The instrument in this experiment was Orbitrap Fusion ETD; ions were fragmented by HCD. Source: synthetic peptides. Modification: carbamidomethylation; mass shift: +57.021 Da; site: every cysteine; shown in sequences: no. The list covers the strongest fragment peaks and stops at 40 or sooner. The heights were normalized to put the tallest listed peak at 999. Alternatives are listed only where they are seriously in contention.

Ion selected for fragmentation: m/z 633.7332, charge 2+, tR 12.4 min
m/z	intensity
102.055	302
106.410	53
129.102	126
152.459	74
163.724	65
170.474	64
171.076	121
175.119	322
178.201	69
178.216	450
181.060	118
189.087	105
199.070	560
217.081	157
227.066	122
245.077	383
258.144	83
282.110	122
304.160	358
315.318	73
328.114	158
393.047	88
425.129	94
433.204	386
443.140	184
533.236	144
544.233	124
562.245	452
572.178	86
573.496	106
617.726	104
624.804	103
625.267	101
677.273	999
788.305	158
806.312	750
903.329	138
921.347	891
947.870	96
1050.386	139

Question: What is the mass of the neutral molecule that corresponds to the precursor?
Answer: By the relation M = (m/z − 1.00728) × 2, M is 1265.452 Da.

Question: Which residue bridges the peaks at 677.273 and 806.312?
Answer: Spacing 129.039 -> glutamate (E), residue mass 129.043.

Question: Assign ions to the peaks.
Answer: 175.12 = y(1), 304.16 = y(2), 433.20 = y(3), 562.25 = y(4), 677.27 = y(5), 806.31 = y(6), 921.35 = y(7), 1050.39 = y(8), 217.08 = b(2), 544.23 = y(4)-H2O, 788.31 = y(6)-H2O, 903.33 = y(7)-H2O, 199.07 = b(2)-H2O, 328.11 = b(3)-H2O, 443.14 = b(4)-H2O, 572.18 = b(5)-H2O, 102.06 = a(1), 189.09 = a(2), 227.07 = internal-ED-H2O, 245.08 = internal-ED

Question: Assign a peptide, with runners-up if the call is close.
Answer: ESEDEDEEER
Estimated confidence: high, 99%

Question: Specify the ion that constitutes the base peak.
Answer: The ion observed at m/z 677.273 is y(5). It represents the last 5 residues (DEEER), charge 1+.

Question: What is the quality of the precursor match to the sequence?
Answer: Compared with the calculated m/z (633.7339), the error amounts to -1.0 ppm.